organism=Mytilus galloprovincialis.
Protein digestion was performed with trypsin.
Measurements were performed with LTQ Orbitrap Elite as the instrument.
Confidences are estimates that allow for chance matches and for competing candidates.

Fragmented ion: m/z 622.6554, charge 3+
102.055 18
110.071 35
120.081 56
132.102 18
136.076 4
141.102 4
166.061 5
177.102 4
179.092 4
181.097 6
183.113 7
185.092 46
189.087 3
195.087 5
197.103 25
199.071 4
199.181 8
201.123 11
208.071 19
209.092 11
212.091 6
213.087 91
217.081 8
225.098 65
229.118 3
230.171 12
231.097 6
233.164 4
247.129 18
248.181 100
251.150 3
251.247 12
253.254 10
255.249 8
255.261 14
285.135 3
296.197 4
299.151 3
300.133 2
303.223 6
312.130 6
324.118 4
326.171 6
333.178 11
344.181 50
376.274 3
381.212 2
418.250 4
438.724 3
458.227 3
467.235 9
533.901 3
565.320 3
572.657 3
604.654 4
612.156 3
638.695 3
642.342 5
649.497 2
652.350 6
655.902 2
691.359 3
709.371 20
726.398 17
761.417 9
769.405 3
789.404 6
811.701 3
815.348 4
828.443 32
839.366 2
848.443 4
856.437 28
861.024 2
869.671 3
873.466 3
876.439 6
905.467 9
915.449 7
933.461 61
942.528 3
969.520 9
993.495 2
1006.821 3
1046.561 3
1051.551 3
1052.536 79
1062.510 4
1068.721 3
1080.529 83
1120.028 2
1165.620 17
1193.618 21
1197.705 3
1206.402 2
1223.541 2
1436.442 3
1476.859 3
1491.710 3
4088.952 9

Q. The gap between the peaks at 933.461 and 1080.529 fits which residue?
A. Gap of 147.068 observed, consistent with residue mass 147.068 for phenylalanine (F).

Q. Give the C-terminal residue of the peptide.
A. L/I, leucine or isoleucine.

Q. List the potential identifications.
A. (+229.16)-SHSTFSGFLISEPDI (near certain, 99%)

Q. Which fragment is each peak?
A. 1080.53 [b_8], 1052.54 [a_8], 933.46 [b_7], 120.08 [imm F], 344.18 [y_3], 110.07 [imm H], 1193.62 [b_9], 247.13 [y_2], 102.06 [imm E], 132.10 [y_1], 1165.62 [a_9], 230.17 [cleaved tag], 467.24 [b_7^2+], 905.47 [a_7], 761.42 [a_5], 915.45 [b_7-H2O], 789.40 [b_5], 326.17 [y_3-H2O], 876.44 [b_6], 642.34 [b_4], 1062.51 [b_8-H2O], 848.44 [a_6], 438.72 [b_6^2+], 229.12 [y_2-H2O], 458.23 [b_7-H2O^2+]

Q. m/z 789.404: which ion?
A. The ion b_5 accounts for m/z 789.404: the first 5 residues (SHSTF), charge 1+.